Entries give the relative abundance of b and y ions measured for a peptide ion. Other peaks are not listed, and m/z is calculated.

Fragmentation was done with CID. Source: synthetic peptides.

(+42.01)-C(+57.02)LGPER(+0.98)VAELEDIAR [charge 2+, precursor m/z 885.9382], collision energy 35
316.133: 2% b2+
359.240: 12% y3+
373.154: 4% b3+
470.207: 3% b4+
474.267: 37% y4+
528.245: 3% b9++
599.249: 12% b5+
603.310: 61% y5+
649.308: 4% b11++
699.865: 31% y12++
716.394: 34% y6+
728.376: 57% y13++
756.334: 4% b6+
784.918: 53% y14++
845.436: 35% y7+
855.403: 100% b7+
916.473: 47% y8+
926.440: 14% b8+
1015.542: 31% y9+
1055.483: 27% b9+
1168.567: 6% b10+
1172.627: 23% y10+
1297.609: 16% b11+
1398.722: 17% y12+
1412.636: 4% b12+
1455.744: 5% y13+
1525.720: 18% b13+
1596.757: 9% b14+

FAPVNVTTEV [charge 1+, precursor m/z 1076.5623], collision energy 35
415.234: 1% b4+
529.277: 3% b5+
628.345: 30% b6+
662.336: 7% y6+
729.393: 15% b7+
830.441: 21% b8+
858.457: 100% y8+
959.483: 78% b9+

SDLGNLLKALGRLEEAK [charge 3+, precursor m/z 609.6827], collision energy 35
203.066: 3% b2+
218.150: 9% y2+
316.150: 4% b3+
347.193: 2% y3+
373.172: 7% b4+
401.725: 19% y7++
456.761: 1% b9++
458.267: 11% y8++
476.235: 2% y4+
487.215: 3% b5+
493.785: 14% y9++
513.303: 1% b10++
541.814: 1% b11++
557.833: 1% y10++
589.319: 7% y5+
600.299: 5% b6+
619.864: 2% b12++
670.917: 53% y12++
676.406: 4% b13++
713.383: 2% b7+
727.938: 27% y13++
740.928: 4% b14++
745.420: 3% y6+
756.449: 100% y14++
802.442: 2% y7+
805.449: 12% b15++
812.991: 44% y15++
840.968: 3% b16++
841.478: 4% b8+
870.504: 5% y16++
912.515: 2% b9+
1025.599: 3% b10+
1082.620: 1% b11+

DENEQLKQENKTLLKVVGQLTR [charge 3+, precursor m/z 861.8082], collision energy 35
276.167: 1% y2+
337.203: 1% y6++
359.120: 3% b3+
389.251: 4% y3+
450.785: 2% y8++
488.162: 8% b4+
507.327: 2% y9++
517.309: 6% y4+
557.754: 3% b9++
563.869: 2% y10++
574.331: 44% y5+
614.393: 8% y11++
616.221: 5% b5+
673.399: 66% y6+
678.823: 9% b11++
729.305: 21% b6+
735.462: 16% y13++
772.468: 100% y7+
785.889: 11% b13++
799.983: 14% y14++
842.431: 17% b14++
900.562: 57% y8+
906.479: 27% b15++
928.060: 39% y16++
956.013: 32% b16++
984.602: 30% y17++
985.458: 10% b8+
1005.547: 33% b17++
1013.647: 37% y9+
1034.058: 8% b18++
1048.631: 11% y18++
1098.087: 37% b19++
1113.152: 4% y19++
1114.501: 10% b9+
1126.731: 14% y10+
1154.629: 9% b20++
1170.174: 3% y20++
1205.153: 9% b21++
1227.778: 9% y11+
1228.544: 11% b10+
1356.639: 7% b11+
1570.771: 2% b13+
1683.855: 2% b14+

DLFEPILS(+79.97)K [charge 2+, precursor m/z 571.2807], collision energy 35
229.118: 40% b2+
314.111: 14% y2+
319.170: 2% y5++
376.187: 26% b3+
427.195: 94% y3+
457.225: 72% y7++
505.229: 52% b4+
513.767: 31% y8++
540.279: 49% y4+
602.282: 4% b5+
637.332: 100% y5+
715.366: 13% b6+
766.375: 37% y6+
828.450: 10% b7+
913.443: 89% y7+
995.449: 6% b8+

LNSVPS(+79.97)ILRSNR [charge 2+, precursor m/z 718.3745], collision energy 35
228.134: 2% b2+
315.166: 4% b3+
376.194: 8% y3+
379.735: 2% y6++
414.235: 3% b4+
463.234: 100% y7++
511.761: 28% y8++
530.781: 8% b9++
532.295: 4% y4+
561.295: 5% y9++
574.297: 2% b10++
604.811: 20% y10++
631.319: 1% b11++
645.379: 10% y5+
661.832: 18% y11++
678.286: 17% b6+
758.463: 6% y6+
925.461: 8% y7+
1022.514: 27% y8+
1060.555: 5% b9+
1147.587: 1% b10+
1261.630: 3% b11+

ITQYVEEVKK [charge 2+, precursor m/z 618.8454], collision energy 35
215.139: 7% b2+
275.208: 7% y2+
343.198: 5% b3+
374.276: 10% y3+
503.319: 100% y4+
506.261: 8% b4+
511.779: 38% y8++
545.793: 2% b9++
562.303: 84% y9++
605.329: 6% b5+
632.361: 27% y5+
731.430: 45% y6+
734.372: 4% b6+
863.415: 6% b7+
894.493: 75% y7+
962.483: 10% b8+
1022.552: 38% y8+
1090.578: 1% b9+
1123.599: 8% y9+

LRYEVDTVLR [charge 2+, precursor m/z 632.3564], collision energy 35
270.192: 6% b2+
288.203: 2% y2+
387.271: 2% y3+
416.232: 2% y7++
433.256: 2% b3+
439.224: 2% b7++
488.319: 100% y4+
545.301: 3% b9++
562.298: 12% b4+
575.814: 4% y9++
603.346: 11% y5+
661.367: 4% b5+
702.414: 19% y6+
776.394: 99% b6+
831.457: 10% y7+
877.441: 7% b7+
976.510: 15% b8+
994.520: 34% y8+
1089.594: 17% b9+